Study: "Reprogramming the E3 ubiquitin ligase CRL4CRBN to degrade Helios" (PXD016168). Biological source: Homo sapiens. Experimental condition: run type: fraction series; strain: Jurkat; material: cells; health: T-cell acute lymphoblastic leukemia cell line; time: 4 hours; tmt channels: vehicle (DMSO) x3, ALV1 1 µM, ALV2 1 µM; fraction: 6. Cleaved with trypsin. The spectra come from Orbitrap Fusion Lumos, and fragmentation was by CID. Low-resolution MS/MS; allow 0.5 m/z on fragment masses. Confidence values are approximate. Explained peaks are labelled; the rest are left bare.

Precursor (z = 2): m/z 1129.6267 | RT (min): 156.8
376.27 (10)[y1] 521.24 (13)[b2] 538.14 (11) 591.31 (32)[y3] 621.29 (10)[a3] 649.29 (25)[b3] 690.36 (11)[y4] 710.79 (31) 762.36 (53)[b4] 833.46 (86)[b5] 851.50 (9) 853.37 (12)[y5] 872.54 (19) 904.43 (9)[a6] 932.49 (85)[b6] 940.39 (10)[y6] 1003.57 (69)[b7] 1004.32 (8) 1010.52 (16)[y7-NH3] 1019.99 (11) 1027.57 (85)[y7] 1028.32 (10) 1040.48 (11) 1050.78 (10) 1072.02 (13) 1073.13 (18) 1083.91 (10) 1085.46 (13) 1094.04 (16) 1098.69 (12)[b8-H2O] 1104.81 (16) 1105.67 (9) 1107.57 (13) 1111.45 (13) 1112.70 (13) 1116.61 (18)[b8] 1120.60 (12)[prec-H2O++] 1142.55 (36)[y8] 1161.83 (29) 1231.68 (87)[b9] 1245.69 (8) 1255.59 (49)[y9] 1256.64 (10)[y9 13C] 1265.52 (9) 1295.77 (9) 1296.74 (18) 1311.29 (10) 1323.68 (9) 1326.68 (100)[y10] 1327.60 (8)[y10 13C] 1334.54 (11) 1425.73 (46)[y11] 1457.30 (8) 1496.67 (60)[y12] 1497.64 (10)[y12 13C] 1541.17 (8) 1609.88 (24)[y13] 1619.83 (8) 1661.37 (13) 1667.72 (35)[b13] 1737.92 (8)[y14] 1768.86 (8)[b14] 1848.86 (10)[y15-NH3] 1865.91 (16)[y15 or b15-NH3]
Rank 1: [TMT6plex]-YQQLAVALDSSYVTNK[TMT6plex]
Estimated probability: 0.99
Theoretical neutral mass: 2257.2360 Da
Explained intensity: 73%
Bond coverage: 14 of 15
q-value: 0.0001
Species: Homo sapiens
Precursor neutral mass: 2257.239 Da
Order not shown by the fragments: Y1-Q2